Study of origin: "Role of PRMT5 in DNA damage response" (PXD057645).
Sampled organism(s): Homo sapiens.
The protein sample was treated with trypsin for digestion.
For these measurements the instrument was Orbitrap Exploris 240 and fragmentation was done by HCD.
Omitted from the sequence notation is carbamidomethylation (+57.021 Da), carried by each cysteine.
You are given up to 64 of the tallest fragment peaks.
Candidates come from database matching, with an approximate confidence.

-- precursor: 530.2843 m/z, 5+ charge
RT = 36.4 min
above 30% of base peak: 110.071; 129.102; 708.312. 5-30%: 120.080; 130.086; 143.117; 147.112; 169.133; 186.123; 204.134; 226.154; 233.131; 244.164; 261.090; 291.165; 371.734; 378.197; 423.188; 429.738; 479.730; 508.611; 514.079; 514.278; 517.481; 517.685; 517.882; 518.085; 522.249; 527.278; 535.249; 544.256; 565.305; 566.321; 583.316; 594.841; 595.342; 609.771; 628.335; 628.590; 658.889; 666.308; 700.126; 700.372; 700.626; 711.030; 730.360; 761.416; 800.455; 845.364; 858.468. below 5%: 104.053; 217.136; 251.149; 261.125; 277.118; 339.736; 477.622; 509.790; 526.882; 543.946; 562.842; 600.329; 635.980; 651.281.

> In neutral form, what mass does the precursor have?
Subtract 1.00728 from the m/z and multiply the result by 5: 2646.385 Da.

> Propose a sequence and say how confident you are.
1. M(+15.99)LKKPKFELGKLMELHGEGSSSGK 0.99

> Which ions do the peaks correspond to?
ion	m/z
immonium M	104.053
immonium H	110.071
immonium F	120.080
y1-H2O	129.102
y1-NH3	130.086
y1	147.112
y2-H2O	186.123
y2	204.134
int(KP)	226.154
a2	233.131
int(LH)	251.149
int(ME)	261.090
b2	261.125
int(FE)	277.118
y3	291.165
b6^2+	371.734
y4	378.197
y9^2+	423.188
y10^2+	479.730
b8^2+	509.790
precursor-CH4SO^5+	517.481
precursor-CH4SO^5+ isotope	517.685
precursor-CH4SO^5+ 2nd isotope	517.882
precursor-CH4SO^5+ 3rd isotope	518.085
y6	522.249
precursor-NH3^5+	526.882
y11-H2O^2+	535.249
y16^3+	543.946
y11^2+	544.256
b10^2+	594.841
b10^2+ isotope	595.342
y12^2+	609.771
y18^3+	635.980
b11^2+	658.889
y13^2+	666.308
y8	708.312
y20^3+	711.030
y14^2+	730.360
y9	845.364

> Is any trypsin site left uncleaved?
3 altogether: after K3, K6 and K11.

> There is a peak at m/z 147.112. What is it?
The peak at m/z 147.112 is assigned to y1, which represents the last residue (K), charge 1+.

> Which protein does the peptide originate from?
Small ribosomal subunit protein eS1 (RPS3A, P61247), residues 217 to 240.